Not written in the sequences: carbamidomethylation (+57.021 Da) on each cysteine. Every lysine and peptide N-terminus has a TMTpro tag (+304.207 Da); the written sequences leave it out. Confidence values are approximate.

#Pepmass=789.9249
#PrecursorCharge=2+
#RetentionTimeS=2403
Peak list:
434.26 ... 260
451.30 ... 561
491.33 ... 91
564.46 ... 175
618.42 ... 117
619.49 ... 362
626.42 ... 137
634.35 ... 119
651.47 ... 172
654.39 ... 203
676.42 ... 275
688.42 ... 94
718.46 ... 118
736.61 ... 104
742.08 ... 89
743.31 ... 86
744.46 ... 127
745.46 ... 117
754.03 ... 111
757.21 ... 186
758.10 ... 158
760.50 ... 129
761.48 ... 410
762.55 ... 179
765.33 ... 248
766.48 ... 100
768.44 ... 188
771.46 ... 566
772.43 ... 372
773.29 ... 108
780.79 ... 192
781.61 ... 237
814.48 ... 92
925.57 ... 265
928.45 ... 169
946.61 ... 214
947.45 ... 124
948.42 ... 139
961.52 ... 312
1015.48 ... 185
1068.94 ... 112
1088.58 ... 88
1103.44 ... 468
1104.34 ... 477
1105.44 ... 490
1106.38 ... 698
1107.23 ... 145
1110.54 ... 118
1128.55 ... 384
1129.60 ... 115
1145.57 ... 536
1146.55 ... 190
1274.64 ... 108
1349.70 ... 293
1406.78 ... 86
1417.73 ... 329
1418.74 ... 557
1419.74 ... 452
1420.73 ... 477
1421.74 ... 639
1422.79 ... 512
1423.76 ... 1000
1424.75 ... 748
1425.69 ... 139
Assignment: EGYCNSLK
Assignment confidence: very high
Modified residues: only the fixed ones
Precursor mass error: -1.0 ppm
Explained intensity: 25%
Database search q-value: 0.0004
From protein: Cytochrome c oxidase assembly factor 5 (COA5, Q86WW8)
Protein positions: 44-51
Species: Homo sapiens
Measured neutral mass: 1577.835 Da
Peak identities: 451.30 = y1; 1145.57 = y7; 1128.55 = b7; 925.57 = y5; 434.26 = b1; 765.33 = y4; 654.39 = b3; 780.79 = parent-H2O^2; 1146.55 = y7 isotope; 1015.48 = b6; 564.46 = y2; 651.47 = y3; 928.45 = b5; 626.42 = a3; 1110.54 = b7-H2O; 1129.60 = b7 isotope; 766.48 = y4 isotope; 814.48 = b4; 491.33 = b2; 1088.58 = y6

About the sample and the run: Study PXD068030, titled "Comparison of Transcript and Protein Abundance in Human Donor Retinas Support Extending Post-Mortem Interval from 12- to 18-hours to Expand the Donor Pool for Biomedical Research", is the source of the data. The specimen is from Homo sapiens. The sample: material: retina (macular punch inferior to fovea); mixed in multiplex: post-mortem interval 12 h and 18 h, 7 donors; fraction: high pH fraction 26% acetonitrile. Proteins were digested with trypsin. Run on Orbitrap Eclipse, fragmented with CID. Fragment m/z values are accurate only to about 0.5.